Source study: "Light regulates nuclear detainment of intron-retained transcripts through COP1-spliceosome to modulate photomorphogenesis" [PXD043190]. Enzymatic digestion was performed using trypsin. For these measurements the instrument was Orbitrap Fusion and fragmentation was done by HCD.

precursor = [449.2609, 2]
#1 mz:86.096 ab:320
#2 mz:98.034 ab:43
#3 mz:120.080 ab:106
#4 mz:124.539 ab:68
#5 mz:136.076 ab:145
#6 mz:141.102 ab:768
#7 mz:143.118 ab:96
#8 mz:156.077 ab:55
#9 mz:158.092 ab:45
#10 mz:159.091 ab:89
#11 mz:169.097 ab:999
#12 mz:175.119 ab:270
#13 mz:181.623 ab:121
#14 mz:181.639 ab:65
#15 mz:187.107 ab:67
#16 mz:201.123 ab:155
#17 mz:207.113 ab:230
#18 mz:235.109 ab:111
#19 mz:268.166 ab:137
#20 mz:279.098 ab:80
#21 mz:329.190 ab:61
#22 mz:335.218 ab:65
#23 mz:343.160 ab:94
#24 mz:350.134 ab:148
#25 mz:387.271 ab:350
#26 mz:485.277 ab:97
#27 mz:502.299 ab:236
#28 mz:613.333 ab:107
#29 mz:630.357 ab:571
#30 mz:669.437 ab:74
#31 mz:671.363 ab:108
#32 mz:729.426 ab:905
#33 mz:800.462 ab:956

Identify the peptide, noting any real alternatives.
PAVQDLVR
Certainty: confident
Close rivals: none close

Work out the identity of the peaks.
y1 = 175.119 | y3 = 387.271 | y4 = 502.299 | y5 = 630.357 | y6 = 729.426 | y7 = 800.462 | b2 = 169.097 | b3 = 268.166 | y1-NH3 = 158.092 | y5-NH3 = 613.333 | a2 = 141.102 | int(VQD) = 343.160 | immonium L/I = 86.096

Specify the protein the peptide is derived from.
Heat shock 70 kDa protein 7, chloroplastic (HSP70-7, Q9LTX9), residues 418 to 425; number of other genes with the same peptide: 2.

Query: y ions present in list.
y1, y3, y4, y5, y6 and y7.

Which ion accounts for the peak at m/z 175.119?
The peak at m/z 175.119 comes from y1, that is, the last residue (R), charge 1+.

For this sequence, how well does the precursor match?
The m/z should be 449.2613 in theory, so the error is -0.8 ppm.